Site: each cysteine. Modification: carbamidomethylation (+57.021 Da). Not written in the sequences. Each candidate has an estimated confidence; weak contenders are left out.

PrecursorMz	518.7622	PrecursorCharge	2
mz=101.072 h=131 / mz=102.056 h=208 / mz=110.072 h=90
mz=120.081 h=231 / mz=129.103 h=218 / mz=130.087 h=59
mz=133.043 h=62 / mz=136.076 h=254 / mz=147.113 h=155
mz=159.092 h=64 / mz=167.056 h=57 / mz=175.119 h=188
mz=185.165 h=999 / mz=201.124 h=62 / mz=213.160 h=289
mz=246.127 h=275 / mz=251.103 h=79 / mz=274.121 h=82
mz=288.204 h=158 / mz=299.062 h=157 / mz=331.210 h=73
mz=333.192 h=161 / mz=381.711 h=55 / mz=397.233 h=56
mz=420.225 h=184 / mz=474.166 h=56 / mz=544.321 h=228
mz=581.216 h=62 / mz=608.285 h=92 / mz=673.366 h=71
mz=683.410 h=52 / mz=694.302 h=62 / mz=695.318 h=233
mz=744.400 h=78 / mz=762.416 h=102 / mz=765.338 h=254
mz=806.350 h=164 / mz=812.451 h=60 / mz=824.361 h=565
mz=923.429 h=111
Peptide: LVESGMSWK
Conf.: 99%
Competing matches: nothing close
Elemental formula: C46H73N11O14S; Precursor mass error: +3.8 ppm; Cleavages seen: 7 of 8; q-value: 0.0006; Protein: CD109 antigen (LOC116299474, A0A6P8I7L3); Residues: 1128-1136
Peak labels:
| m/z | ion |
|---|---|
| 102.056 | imm(E) |
| 129.103 | y1-H2O+ |
| 130.087 | y1-NH3+ |
| 147.113 | y1+ |
| 159.092 | imm(W) |
| 185.165 | a2+ |
| 213.160 | b2+ |
| 274.121 | internal SW |
| 333.192 | y2+ |
| 420.225 | y3+ |
| 608.285 | y5+ |
| 695.318 | y6+ |
| 806.350 | y7-H2O+ |
| 824.361 | y7+ |
| 923.429 | y8+ |

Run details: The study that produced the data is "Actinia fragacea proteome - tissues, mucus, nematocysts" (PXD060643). The sample was obtained from Actinia fragacea. Conditions of this sample: extract: SDT buffer protein extract, trypsin digest. The proteins underwent trypsin digestion. Peptides were fragmented with HCD and the spectra were recorded on Q Exactive HF.